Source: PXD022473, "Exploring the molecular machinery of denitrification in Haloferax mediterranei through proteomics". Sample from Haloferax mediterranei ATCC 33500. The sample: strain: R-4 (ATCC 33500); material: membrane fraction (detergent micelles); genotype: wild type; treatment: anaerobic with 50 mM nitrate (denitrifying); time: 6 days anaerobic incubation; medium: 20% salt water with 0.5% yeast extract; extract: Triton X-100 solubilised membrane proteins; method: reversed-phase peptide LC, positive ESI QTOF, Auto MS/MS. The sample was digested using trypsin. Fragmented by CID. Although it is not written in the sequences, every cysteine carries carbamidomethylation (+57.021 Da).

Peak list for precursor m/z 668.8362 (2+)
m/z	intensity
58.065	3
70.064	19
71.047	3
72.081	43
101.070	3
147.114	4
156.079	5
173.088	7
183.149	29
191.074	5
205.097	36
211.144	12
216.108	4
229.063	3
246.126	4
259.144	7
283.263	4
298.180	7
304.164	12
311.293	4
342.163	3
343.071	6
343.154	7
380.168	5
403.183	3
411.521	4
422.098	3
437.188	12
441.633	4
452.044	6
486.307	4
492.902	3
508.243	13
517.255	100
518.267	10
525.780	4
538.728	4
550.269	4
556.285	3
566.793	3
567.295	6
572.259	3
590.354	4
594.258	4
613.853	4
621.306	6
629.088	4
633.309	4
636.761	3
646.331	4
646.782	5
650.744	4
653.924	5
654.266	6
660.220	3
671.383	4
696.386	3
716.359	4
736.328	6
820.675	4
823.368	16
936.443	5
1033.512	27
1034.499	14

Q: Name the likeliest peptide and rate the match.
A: FGVPLSDALGHSH (prob. 99%)

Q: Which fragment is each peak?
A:
m/z 156.08: y1
m/z 380.17: y3
m/z 437.19: y4
m/z 550.27: y5
m/z 621.31: y6
m/z 736.33: y7
m/z 823.37: y8
m/z 936.44: y9
m/z 1033.51: y10
m/z 517.26: y10(2+)
m/z 566.79: y11(2+)
m/z 205.10: b2
m/z 304.16: b3
m/z 716.36: b7
m/z 403.18: y8-H2O(2+)
m/z 508.24: y10-H2O(2+)
m/z 183.15: internal PL-CO
m/z 211.14: internal PL
m/z 70.06: Imm-P
m/z 72.08: Imm-V